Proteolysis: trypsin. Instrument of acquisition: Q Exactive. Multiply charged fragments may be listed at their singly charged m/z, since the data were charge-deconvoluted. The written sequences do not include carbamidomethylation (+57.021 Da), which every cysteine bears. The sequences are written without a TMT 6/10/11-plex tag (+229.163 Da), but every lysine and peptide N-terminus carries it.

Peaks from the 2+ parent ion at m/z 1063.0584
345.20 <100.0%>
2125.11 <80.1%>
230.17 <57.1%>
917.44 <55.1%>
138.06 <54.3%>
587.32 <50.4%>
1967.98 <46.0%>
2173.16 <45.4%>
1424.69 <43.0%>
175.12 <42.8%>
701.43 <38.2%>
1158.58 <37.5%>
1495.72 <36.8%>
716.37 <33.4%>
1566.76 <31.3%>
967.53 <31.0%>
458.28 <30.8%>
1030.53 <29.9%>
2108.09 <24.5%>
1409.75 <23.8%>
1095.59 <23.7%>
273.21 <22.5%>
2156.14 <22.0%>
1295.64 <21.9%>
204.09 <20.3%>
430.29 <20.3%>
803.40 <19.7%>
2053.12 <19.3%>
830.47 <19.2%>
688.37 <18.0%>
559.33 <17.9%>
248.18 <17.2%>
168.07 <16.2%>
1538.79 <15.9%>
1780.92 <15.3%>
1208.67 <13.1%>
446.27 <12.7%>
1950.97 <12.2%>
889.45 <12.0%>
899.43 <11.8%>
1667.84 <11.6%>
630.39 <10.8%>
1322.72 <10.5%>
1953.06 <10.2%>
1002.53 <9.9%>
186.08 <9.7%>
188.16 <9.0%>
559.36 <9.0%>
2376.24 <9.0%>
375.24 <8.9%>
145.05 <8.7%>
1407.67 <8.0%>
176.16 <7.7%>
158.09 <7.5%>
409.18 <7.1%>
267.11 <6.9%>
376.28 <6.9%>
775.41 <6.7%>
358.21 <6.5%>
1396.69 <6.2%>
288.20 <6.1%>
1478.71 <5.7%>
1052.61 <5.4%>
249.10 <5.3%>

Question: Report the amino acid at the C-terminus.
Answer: Arginine [R].

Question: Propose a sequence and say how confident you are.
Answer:
1. DLEESNIQHEAALASLR, 0.99

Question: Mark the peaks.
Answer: y1-NH3 = 158.09, y1 = 175.12, tag ion = 230.17, internal HE-H2O = 249.10, internal HE = 267.11, y2 = 288.20, b1 = 345.20, y3-NH3 = 358.21, y3 = 375.24, internal HEAA = 409.18, a2 = 430.29, y4 = 446.27, b2 = 458.28, a3 = 559.33, y5 = 559.36, b3 = 587.32, y6 = 630.39, a4 = 688.37, y7 = 701.43, b4 = 716.37, a5 = 775.41, b5 = 803.40, y8 = 830.47, a6 = 889.45, b6-H2O = 899.43, b6 = 917.44, y9 = 967.53, a7 = 1002.53, b7 = 1030.53, y10 = 1095.59, b8 = 1158.58, y11 = 1208.67, b9 = 1295.64, y12 = 1322.72, a10 = 1396.69, b10-NH3 = 1407.67, y13 = 1409.75, b10 = 1424.69, b11 = 1495.72, y14 = 1538.79, b12 = 1566.76, y15 = 1667.84, y16 = 1780.92, p = 2125.11